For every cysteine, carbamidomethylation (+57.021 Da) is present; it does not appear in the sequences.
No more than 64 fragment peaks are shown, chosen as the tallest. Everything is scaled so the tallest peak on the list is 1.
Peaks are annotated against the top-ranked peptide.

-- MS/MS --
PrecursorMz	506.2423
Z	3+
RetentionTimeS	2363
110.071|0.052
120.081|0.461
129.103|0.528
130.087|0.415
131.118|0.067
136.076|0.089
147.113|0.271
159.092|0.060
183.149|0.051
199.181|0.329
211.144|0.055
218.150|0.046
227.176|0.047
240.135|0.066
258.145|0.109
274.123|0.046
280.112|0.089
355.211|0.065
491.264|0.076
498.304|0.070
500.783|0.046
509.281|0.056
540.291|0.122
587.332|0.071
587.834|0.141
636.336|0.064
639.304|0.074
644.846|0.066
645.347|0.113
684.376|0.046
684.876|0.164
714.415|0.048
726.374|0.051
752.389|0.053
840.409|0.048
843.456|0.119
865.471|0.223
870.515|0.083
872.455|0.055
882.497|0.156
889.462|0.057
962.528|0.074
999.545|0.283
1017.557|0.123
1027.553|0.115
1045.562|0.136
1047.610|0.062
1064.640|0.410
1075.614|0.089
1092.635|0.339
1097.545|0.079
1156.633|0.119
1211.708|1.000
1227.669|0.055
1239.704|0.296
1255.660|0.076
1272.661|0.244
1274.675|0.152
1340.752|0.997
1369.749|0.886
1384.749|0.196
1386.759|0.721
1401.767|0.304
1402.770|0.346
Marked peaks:
m/z 129.103: y1-18
m/z 120.081: immonium F
m/z 130.087: y1-17
m/z 147.113: y1
m/z 540.291: y5
m/z 355.211: y3
m/z 159.092: immonium W
m/z 110.071: immonium H
m/z 726.374: y6
m/z 840.409: y7
m/z 218.150: y2
m/z 274.123: b2
Best match: ICFAGQNWGQHAK (90%)
PTMs: only the fixed ones
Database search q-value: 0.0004
Precursor neutral mass: 1515.705 Da
Stretches of unproven order: I1-C2, F3-Q6, G9-Q10

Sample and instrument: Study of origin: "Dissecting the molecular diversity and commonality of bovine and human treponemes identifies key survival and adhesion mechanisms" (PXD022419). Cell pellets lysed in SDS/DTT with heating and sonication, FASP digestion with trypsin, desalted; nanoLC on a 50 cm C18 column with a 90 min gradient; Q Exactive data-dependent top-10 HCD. Sample details: organism: Treponema phagedenis; material: cell pellet. Proteins were cut into peptides with trypsin. The measurements were made on Q Exactive.